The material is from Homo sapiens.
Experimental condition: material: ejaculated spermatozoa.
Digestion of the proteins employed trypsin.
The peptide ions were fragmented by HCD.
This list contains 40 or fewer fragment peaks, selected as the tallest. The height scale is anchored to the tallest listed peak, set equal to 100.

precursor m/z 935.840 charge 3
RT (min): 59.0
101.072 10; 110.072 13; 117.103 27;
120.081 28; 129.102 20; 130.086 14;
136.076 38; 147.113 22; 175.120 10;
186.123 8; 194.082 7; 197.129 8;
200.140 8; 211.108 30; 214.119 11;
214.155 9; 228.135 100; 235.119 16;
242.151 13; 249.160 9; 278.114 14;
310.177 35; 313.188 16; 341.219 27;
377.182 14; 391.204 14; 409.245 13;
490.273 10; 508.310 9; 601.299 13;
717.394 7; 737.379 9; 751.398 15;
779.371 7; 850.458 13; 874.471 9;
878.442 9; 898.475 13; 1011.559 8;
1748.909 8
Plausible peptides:
* VQLYNVVLQPHQN[Deamidated]FLLFGADVVYK | 35%
* VQLYNVVLQPHQNFLLFGADVVYK isolated at M+1 | 20%
* VQLYNVVLQPHQ[Deamidated]NFLLFGADVVYK | 20%
* VQLYNVVLQ[Deamidated]PHQNFLLFGADVVYK | 15%
Protein: Bactericidal permeability-increasing protein (BPI, P17213); Precursor neutral mass: 2804.498 Da
Peaks accounted for (best match):
228.14 → b2
136.08 → imm Y
310.18 → y2
211.11 → b2-NH3
120.08 → imm F
341.22 → b3
147.11 → y1
129.10 → y1-H2O
313.19 → int(NVV)
235.12 → int(PH)
751.40 → y7
278.11 → int(YN)
377.18 → int(YNV)
130.09 → y1-NH3
409.25 → y3
242.15 → int(QL)
601.30 → b5-NH3
110.07 → imm H
898.48 → y8
214.12 → int(NV)
101.07 → imm Q
214.16 → int(QL-CO)
508.31 → y4
186.12 → int(NV-CO)
1011.56 → y9
200.14 → a2
1748.91 → y15
717.39 → b6